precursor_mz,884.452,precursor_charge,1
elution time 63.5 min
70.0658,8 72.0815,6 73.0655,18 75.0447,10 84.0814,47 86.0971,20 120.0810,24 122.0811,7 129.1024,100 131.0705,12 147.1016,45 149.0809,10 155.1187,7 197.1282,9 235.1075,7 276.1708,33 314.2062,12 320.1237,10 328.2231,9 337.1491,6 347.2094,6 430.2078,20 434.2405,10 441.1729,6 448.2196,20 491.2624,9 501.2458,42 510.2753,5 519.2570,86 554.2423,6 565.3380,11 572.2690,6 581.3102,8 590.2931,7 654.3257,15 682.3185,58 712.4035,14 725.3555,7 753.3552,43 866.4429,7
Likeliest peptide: GDFKAYAL, probability 0.99
Molecular formula: C42H61N9O12
Calculated monoisotopic mass: 883.4440 Da
Intensity explained: 62%
Backbone bonds with an ion: 6 of 7
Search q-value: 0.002
Neutral mass: 883.445 Da
Order taken from the database: G1-D2
Explained peaks:
y5	565.3380
y6 +F	712.4035
b3 +GDF	320.1237
b4 +K	448.2196
b5 +A	519.2570
b6 +Y	682.3185
b7 +A	753.3552
b4-H2O	430.2078
b5-H2O	501.2458
a5	491.2624
a6	654.3257
precursor-H2O	866.4429
int(AY)	235.1075
int(FK)	276.1708
int(FKA)	347.2094
int(KAYA)	434.2405
int(FKAY)	510.2753
immonium K-NH3	84.0814
immonium L/I	86.0971
immonium F	120.0810

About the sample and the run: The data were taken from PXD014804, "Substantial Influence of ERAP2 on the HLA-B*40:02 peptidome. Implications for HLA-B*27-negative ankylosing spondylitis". organism=Homo sapiens. Experimental condition: strain: HMy2.C1R transfected with HLA-B*40:02; material: B lymphoblastoid cells; extract: HLA class I-bound peptides (W6/32 immunoaffinity, acid elution). Peptides analyzed as is, no protease digest. MS2 spectra: HCD, acquired on Q Exactive.